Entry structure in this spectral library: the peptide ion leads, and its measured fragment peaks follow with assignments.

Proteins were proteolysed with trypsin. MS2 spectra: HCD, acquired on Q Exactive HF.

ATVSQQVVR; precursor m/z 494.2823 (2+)
716.405, int 10000 y6
129.102, int 4709
815.474, int 4343 y7
175.119, int 3843 y1
173.092, int 3057 b2
145.097, int 2871 a2
173.128, int 2269 internal TV-CO
629.373, int 2043 y5
136.076, int 1841
501.315, int 1804 y4
254.150, int 1765 b3-H2O
147.113, int 1759
155.081, int 1510 b2-H2O
130.086, int 1349
159.076, int 1274
143.118, int 1270
120.081, int 1226
209.141, int 1141
752.395, int 1102
201.123, int 980 internal TV
373.256, int 900 y3
274.188, int 859 y2
127.086, int 830
187.108, int 770 internal VS
699.383, int 746 y6-NH3
185.165, int 743
183.113, int 680 internal TV-H2O
321.160, int 678
216.098, int 638 internal SQ
157.096, int 606
158.092, int 591 y1-NH3
159.112, int 585 internal VS-CO
171.113, int 581
237.135, int 569
155.118, int 560
131.081, int 518
647.351, int 441
129.066, int 435
344.155, int 435 internal SQQ
443.225, int 435 internal VSQQ
612.353, int 421 y5-NH3
851.462, int 412
226.155, int 401
818.404, int 374
244.165, int 371 a3
203.121, int 370
689.360, int 367
698.395, int 361 y6-H2O
731.364, int 359
141.066, int 355
416.250, int 349
284.123, int 335
157.133, int 333
185.092, int 333
240.135, int 331
687.408, int 315
199.180, int 303
225.099, int 295
230.114, int 285
207.112, int 278
774.369, int 275
124.039, int 274
133.042, int 273
760.379, int 273
Probability correct: 99%

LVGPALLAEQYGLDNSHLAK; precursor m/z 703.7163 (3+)
185.165, int 10000 a2
136.076, int 6450 imm. Y
954.501, int 4695 y9
968.521, int 4209
226.119, int 3853 internal GPA
129.102, int 3357 y1-H2O
1117.564, int 3286 y10
120.081, int 3032
784.406, int 2844
213.160, int 2764 b2
169.097, int 2644 internal PA
311.209, int 2218
1445.705, int 2004 y13
147.113, int 2002 y1
155.082, int 2000 internal GP
339.203, int 1864 internal GPAL
410.285, int 1630
141.102, int 1619 internal PA-CO
127.087, int 1569 internal GP-CO
325.187, int 1522 internal VGPA
1228.589, int 1487 y11-NH3
669.373, int 1486 y6
424.294, int 1390
487.268, int 1342
1374.666, int 1299 y12
438.271, int 1293 b5
282.181, int 1271 internal PAL
185.133, int 1213
218.150, int 1146 y2
452.290, int 1125
157.134, int 1104
130.086, int 1093 y1-NH3
897.482, int 1038 y8
169.133, int 968
1138.625, int 891 b11-NH3
1558.789, int 874 y14
270.181, int 834 b3
254.150, int 831 internal VGP
175.119, int 829
201.087, int 814 internal AE
294.182, int 807
197.129, int 804
293.113, int 786
143.118, int 774 internal GL-CO
1245.621, int 771 y11
159.092, int 764
555.326, int 755 y5
857.466, int 737
331.237, int 736 y3
199.181, int 731 internal LL-CO
329.146, int 717 internal AEQ
227.176, int 715 internal LL
268.166, int 704
551.359, int 703 b6
468.298, int 692 y4
523.333, int 671
652.365, int 664
737.359, int 634
201.124, int 625 y2-NH3
780.419, int 610
200.140, int 599 y2-H2O
129.066, int 588
171.113, int 562 internal GL
265.118, int 555
Probability correct: 99%

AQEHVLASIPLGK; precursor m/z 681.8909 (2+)
120.081, int 10000
129.102, int 8540 y1-H2O
414.272, int 6514 y4
219.150, int 6157
175.119, int 5781
147.113, int 4724 y1
204.134, int 4580 y2
240.097, int 3909
247.144, int 3857
136.076, int 3782
1106.562, int 3679
890.461, int 3452
889.458, int 3318
646.373, int 3298 y12++
130.086, int 3250 y1-NH3
1105.559, int 3127
533.288, int 3115
334.177, int 3025
355.125, int 2996
775.416, int 2690
129.066, int 2642
565.274, int 2551 b5
1115.556, int 2457
873.316, int 2291
931.501, int 2179 b9-H2O
466.205, int 2098 b4
239.114, int 2080
672.335, int 2037
146.093, int 1987
402.246, int 1919
818.418, int 1908 b8-H2O
798.514, int 1748 y8
749.396, int 1726 b7
187.108, int 1693 y2-NH3
244.165, int 1656
572.344, int 1642
128.082, int 1595
760.370, int 1595
1044.519, int 1538
836.428, int 1523 b8
186.124, int 1425 y2-H2O
973.483, int 1387
197.129, int 1381
678.359, int 1373 b6
201.124, int 1365
318.182, int 1353
211.118, int 1315
221.092, int 1306
143.118, int 1302
285.131, int 1299
200.103, int 1271 b2
1120.489, int 1263
759.372, int 1212
919.521, int 1197
358.134, int 1196
990.531, int 1193
727.361, int 1189
243.134, int 1160
537.282, int 1149 a5
183.149, int 1125
313.151, int 1105
874.302, int 1092
274.188, int 1078
257.127, int 1075
Probability correct: 99%